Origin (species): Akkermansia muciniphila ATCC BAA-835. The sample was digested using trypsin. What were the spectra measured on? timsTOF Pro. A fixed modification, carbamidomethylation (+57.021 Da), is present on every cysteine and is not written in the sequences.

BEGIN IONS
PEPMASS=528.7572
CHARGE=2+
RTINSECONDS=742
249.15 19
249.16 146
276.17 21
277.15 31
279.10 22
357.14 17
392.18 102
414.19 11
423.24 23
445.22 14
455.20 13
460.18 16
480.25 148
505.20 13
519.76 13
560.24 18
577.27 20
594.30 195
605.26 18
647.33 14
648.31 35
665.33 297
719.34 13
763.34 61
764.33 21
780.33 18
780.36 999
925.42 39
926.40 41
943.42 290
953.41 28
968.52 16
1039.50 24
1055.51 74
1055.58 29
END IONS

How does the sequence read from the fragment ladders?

The precursor's neutral mass is 1055.500 Da, given m/z 528.7572 and charge 2+.

y series, read from the C-terminus, starting from water plus a proton (19.018):
y ion 423.24: +404.22 = an unassigned stretch
y ion 480.25: +57.01 = G
y ion 594.30: +114.05 = N
y ion 665.33: +71.03 = A
y ion 780.36: +115.03 = D
y ion 943.42: +163.06 = Y
Between the last y ion and the whole peptide (MH+): 113.09 = L/I

b ladder (N-terminus first), start = proton (1.007):
b2 277.15: +276.14 = a gap that may be L/I + Y (this step gives no order)
b3 392.18: +115.03 = D

So far the sequence reads LYDANG(404.22 Da), with masses in place of the unread parts. I and L are not distinguished.

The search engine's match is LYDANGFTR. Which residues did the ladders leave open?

FTR accounts for the 404.22 gap (calc. 404.217).
Its calculated mass is 1055.504 Da, and the precursor gives 1055.500.

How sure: confident, 99%
Ions assigned: 423.24 y_3; 480.25 y_4; 594.30 y_5; 665.33 y_6; 780.36 y_7; 943.42 y_8; 277.15 b_2; 392.18 b_3; 647.33 y_6-H2O; 648.31 y_6-NH3; 925.42 y_8-H2O; 926.40 y_8-NH3; 763.34 b_7-H2O; 764.33 b_7-NH3; 249.16 a_2; 519.76 parent-H2O²⁺; 279.10 internal-YD